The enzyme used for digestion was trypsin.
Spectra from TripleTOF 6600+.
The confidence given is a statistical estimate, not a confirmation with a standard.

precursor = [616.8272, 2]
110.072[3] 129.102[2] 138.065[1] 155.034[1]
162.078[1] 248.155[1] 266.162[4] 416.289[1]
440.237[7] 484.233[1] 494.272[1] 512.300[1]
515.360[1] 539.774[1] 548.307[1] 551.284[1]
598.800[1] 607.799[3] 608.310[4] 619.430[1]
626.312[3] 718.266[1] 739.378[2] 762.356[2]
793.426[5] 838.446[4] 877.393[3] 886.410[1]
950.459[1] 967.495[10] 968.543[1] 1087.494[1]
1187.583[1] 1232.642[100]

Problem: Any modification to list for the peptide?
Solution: The answer is no.

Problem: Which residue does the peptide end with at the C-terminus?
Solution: Arginine, i.e. R.

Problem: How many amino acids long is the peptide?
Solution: It has 10 residues.

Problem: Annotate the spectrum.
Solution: 440.24 y3; 626.31 y5; 739.38 y6; 838.45 y7; 967.50 y8; 548.31 y9++; 266.16 b2; 494.27 b4; 793.43 b7; 950.46 y8-NH3; 248.16 b2-H2O; 608.31 p-NH3++; 110.07 imm(H)

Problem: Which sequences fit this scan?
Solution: HKEVLADHQR 99%

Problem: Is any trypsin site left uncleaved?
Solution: 1; cleavage was missed after K2.

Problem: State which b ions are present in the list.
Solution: b2, b4 and b7.